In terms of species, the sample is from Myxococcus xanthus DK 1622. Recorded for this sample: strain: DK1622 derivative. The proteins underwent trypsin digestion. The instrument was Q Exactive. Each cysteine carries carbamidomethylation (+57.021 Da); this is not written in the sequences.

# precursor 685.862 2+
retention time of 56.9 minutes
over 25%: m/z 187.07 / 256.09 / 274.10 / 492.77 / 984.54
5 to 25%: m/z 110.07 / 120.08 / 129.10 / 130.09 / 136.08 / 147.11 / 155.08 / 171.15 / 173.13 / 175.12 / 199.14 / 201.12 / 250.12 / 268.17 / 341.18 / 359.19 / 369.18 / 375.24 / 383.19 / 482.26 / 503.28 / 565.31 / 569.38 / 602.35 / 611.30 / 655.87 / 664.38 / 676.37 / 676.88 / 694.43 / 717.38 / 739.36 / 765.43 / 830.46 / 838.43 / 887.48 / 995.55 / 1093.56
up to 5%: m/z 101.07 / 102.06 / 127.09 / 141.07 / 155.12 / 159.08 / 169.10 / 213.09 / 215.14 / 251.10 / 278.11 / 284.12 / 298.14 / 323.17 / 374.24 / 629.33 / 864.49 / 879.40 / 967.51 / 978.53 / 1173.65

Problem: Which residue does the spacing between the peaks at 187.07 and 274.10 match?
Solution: The spacing of 87.03 matches serine (S), whose residue mass is 87.03.

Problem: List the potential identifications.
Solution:
  ADSLPGLDVEQVK (99%)

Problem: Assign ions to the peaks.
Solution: 101.07 = immonium Q, 102.06 = immonium E, 127.09 = internal PG-CO, 129.10 = y1-H2O, 130.09 = y1-NH3, 147.11 = y1, 155.08 = internal PG, 159.08 = a2, 173.13 = internal SL-CO, 187.07 = b2, 201.12 = internal SL, 256.09 = b3-H2O, 268.17 = internal LPG, 274.10 = b3, 359.19 = y6^2, 369.18 = b4-H2O, 374.24 = y3, 383.19 = internal PGLD, 482.26 = internal PGLDV, 492.77 = y9^2, 503.28 = y4, 602.35 = y5, 611.30 = internal PGLDVE, 717.38 = y6, 830.46 = y7, 887.48 = y8, 967.51 = y9-NH3, 984.54 = y9

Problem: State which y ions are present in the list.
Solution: y1, y3, y4, y5, y6, y7, y8 and y9.

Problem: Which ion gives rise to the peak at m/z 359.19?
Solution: The ion y6^2 accounts for m/z 359.19: the last 6 residues (DVEQVK), charge 2+.

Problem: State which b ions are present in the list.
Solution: b2 and b3.

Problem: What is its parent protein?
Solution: Uncharacterized protein (MXAN_0144, Q1DFZ6), residues 516 to 528.